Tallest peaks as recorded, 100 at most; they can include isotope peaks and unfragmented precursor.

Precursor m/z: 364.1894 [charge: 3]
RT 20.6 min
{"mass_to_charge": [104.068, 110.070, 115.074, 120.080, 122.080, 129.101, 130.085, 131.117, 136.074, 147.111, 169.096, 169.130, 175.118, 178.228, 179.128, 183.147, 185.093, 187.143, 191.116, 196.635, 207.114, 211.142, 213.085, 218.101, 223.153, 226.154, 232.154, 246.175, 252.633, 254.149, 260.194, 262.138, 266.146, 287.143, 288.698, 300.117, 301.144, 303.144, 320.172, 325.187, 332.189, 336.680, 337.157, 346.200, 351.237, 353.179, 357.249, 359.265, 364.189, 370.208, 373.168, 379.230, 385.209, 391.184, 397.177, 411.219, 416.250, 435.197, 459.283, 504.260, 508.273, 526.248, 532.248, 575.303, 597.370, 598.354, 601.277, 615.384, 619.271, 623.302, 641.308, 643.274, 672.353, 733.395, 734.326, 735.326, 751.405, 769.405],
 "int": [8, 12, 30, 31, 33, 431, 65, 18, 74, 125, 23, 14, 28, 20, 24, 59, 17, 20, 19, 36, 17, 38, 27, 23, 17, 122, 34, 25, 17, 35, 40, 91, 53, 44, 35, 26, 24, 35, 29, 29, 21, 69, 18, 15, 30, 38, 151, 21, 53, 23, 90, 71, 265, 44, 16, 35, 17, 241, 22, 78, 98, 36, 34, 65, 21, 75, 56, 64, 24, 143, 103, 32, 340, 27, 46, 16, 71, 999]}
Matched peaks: 147.11 y1, 260.19 y2, 357.25 y3, 179.13 y3++, 320.17 b2, 435.20 b3, 218.10 b3++, 532.25 b4, 619.27 b5, 129.10 y1-H2O, 130.09 y1-NH3, 303.14 b2-NH3, 601.28 b5-H2O, 301.14 b5-H2O++, 364.19 parent+++, 136.07 imm. Y
Top hit: YRDPSDPLK
ID confidence: 95%
Modifications: none | Formula: C48H75N13O16 | Monoisotopic mass: 1089.5455 Da | Error: +0.8 ppm | Bond coverage: 7 of 8 | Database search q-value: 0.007

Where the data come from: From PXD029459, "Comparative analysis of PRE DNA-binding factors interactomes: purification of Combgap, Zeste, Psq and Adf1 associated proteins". Sample origin: Drosophila melanogaster. Sample conditions: strain: S2 cells; material: nuclear extract; extract: immunoprecipitation eluate. Enzyme used for proteolysis: trypsin. Data were collected on Orbitrap Fusion Lumos.